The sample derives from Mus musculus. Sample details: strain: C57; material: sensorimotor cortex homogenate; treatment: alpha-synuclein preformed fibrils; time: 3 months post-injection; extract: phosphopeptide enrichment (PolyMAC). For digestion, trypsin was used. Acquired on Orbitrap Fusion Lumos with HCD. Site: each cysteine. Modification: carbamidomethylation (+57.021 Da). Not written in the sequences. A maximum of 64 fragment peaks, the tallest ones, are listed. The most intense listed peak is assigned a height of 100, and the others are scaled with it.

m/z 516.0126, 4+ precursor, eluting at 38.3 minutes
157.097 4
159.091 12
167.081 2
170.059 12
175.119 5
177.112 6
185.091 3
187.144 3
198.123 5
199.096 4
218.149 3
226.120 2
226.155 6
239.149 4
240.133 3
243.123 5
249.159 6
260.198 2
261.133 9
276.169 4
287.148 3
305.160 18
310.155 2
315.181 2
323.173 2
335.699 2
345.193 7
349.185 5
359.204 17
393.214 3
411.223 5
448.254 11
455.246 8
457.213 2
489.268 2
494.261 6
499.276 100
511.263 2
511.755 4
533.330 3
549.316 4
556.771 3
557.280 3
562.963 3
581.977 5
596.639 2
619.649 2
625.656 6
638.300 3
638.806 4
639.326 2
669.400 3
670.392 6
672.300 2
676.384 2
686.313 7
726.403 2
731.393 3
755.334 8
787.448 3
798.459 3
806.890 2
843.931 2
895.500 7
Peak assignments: 260.20 -> y2 +IK | 533.33 -> y5 +TAT | 670.39 -> y6 +H | 335.70 -> y6^2 | 895.50 -> y9 +PGA | 448.25 -> y9^2 | 562.96 -> y15^3 | 625.66 -> y17^3 +ST | 511.76 -> precursor-NH3^4 | 159.09 -> W immonium
First choice: WSTLEEKEYPGAHTATIK [fairly confident]
Mods: none
Formula: C93H141N23O30
Theoretical neutral mass: 2060.0215 Da
Mass error: -0.1 ppm
Explained intensity: 14%
Bond coverage: 6 of 17
From protein: Glutamate receptor 2 (Gria2, P23819)
Residues: 277-294
Protein's organism: Mus musculus